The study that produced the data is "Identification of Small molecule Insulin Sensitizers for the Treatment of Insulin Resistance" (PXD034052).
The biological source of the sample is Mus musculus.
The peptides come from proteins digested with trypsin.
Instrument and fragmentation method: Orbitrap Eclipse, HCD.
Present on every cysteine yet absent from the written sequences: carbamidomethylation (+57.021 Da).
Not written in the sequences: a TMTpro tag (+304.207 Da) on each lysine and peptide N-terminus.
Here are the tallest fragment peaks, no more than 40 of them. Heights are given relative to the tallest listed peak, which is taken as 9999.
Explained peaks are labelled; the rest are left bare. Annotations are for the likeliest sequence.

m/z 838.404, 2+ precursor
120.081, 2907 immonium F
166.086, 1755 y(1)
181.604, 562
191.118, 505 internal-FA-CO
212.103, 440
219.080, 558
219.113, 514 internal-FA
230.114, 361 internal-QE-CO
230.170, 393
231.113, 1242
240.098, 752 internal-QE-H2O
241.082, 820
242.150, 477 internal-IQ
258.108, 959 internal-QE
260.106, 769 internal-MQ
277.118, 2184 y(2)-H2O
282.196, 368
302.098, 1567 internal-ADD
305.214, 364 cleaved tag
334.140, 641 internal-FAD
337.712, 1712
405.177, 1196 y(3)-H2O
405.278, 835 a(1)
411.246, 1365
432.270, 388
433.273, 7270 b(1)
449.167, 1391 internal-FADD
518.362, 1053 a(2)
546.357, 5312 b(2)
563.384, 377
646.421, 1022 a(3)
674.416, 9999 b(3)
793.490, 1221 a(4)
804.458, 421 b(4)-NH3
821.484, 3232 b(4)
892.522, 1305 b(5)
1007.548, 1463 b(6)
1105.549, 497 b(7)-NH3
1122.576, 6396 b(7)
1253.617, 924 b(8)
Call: QIQFADDMQEF (confidence 0.99)
PTMs: only the fixed ones; Bonds covered: 9 of 10; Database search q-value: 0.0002; Peptide ends: one end was not made by the enzyme